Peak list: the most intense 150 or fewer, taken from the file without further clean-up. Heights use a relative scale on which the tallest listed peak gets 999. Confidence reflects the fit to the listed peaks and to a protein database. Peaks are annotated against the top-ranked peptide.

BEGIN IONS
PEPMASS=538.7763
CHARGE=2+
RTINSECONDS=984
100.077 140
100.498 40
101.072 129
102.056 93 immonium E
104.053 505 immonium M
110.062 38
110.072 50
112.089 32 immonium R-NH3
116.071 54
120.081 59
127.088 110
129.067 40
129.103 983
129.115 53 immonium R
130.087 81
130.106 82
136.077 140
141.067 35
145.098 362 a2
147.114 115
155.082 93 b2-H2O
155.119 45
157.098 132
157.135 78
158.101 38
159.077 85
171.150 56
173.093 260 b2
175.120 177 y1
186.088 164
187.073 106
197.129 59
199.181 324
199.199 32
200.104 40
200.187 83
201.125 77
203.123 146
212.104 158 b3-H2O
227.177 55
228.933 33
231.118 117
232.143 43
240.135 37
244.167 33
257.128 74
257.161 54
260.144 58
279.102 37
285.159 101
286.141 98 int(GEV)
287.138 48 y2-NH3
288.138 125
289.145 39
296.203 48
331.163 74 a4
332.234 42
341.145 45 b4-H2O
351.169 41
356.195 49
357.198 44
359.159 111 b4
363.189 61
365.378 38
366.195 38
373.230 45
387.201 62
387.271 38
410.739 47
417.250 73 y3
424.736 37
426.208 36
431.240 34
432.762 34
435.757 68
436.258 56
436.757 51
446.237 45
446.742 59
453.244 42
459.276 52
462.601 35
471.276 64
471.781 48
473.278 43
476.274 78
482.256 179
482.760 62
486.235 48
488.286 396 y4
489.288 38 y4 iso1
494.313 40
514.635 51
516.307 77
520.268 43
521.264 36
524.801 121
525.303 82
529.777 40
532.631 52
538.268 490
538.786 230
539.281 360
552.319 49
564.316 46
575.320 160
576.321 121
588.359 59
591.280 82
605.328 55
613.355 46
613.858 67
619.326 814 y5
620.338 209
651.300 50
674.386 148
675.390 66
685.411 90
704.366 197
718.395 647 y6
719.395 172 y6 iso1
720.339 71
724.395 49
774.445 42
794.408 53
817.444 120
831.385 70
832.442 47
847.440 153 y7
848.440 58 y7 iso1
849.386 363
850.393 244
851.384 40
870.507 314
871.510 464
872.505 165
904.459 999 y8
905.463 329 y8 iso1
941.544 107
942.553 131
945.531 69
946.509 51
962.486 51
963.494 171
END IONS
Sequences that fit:
* ATGEVMALER, almost certain
Modifications: none
Matched intensity: 33%
Source protein: Carbamoyl phosphate synthase large chain (carB, A0A8S0X3P5)
Residues: 378-387
Organism: Acididesulfobacillus acetoxydans
Observed mass: 1075.538 Da
Likely co-fragmented peptide: GVMVVGQAPVVGADGKK (3+), giving y1 147.114, b2 157.098, b3 288.138, y6 575.320, y7 674.386, y9 870.507, y10 941.544

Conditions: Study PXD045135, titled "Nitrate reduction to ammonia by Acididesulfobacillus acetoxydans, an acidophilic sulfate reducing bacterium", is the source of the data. The sample under study is from Acididesulfobacillus acetoxydans. The sample: strain: DSM 29876; material: cells; medium: anoxic basal medium with glycerol and yeast extract; time: mid-exponential phase; treatment: sulfate as electron acceptor (20 mM sulfate). The proteins had been digested by trypsin. These are HCD spectra acquired on Orbitrap Exploris 480.